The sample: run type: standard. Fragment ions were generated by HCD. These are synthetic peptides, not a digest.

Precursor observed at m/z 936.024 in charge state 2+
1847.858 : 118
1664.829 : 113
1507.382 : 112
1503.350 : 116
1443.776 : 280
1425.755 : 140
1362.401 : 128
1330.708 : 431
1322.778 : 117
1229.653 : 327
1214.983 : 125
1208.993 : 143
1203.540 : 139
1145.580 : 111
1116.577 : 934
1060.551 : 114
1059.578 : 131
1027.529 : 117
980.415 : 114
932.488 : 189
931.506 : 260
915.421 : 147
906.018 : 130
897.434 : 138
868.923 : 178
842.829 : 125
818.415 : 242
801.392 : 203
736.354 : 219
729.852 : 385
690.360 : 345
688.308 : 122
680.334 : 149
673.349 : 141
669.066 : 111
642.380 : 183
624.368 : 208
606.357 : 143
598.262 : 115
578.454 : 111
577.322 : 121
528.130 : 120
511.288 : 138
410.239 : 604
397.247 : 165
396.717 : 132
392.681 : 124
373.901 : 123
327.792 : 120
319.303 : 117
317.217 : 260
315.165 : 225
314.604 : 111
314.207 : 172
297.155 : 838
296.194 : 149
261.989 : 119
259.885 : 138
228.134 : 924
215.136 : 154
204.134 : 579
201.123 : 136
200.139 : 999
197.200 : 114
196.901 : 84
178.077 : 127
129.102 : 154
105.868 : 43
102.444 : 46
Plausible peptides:
- NISLLTLGQLQNC(cam)VIGK [99%]
Mods: carbamidomethylation on C13
Calculated monoisotopic mass: 1870.0346 Da
Cleavages seen: 10 of 16
Observed mass: 1870.033 Da
Fragment matches:
129.102	y1-H2O
200.139	a2
201.123	int(IS)
204.134	y2
215.136	int(LT)
228.134	b2
296.194	int(ISL-H2O)
297.155	b3-H2O
314.207	int(ISL)
315.165	b3
317.217	y3
410.239	b4-H2O
624.368	b6-H2O
642.380	b6
690.360	y6
801.392	y7-NH3
818.415	y7
931.506	y8
1116.577	y10
1229.653	y11
1330.708	y12